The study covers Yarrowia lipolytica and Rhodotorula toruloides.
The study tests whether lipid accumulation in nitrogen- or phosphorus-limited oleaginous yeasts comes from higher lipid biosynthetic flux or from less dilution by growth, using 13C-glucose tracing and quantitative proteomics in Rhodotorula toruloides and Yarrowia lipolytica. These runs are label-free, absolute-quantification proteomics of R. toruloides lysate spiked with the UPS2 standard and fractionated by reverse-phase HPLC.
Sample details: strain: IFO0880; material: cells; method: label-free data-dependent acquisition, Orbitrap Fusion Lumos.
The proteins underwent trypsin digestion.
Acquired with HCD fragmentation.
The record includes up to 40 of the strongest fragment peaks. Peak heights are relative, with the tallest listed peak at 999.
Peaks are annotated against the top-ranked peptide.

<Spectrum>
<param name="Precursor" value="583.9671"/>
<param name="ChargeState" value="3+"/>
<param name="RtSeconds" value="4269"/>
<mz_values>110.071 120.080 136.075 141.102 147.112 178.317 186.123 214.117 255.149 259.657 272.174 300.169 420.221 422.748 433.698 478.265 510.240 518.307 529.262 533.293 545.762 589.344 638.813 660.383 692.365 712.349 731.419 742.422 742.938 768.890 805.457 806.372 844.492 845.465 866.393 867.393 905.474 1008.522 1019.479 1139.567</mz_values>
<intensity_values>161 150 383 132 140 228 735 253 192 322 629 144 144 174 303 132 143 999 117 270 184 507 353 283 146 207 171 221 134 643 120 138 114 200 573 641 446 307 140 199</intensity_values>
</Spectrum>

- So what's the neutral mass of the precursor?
  1748.879 Da, from (m/z − 1.00728) × 3.

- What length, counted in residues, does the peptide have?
  15 amino acid residues.

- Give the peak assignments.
  110.071	immonium H
120.080	immonium F
136.075	immonium Y
186.123	a2
214.117	b2
259.657	y4²⁺
510.240	b8²⁺
518.307	y4
529.262	int. IFHM
545.762	b9²⁺
589.344	y5
638.813	y11²⁺
660.383	y6
712.349	y12²⁺
731.419	y7
768.890	y13²⁺
845.465	y8
1008.522	y9
1019.479	b8
1139.567	y10

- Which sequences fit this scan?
  NVIFHMYNAAAPVFR (99%)

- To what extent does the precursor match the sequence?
  Calculated m/z 583.9680 implies an error of -1.5 ppm.

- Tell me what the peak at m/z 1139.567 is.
  The peak at m/z 1139.567 belongs to y10, i.e. the last 10 residues (MYNAAAPVFR), charge 1+.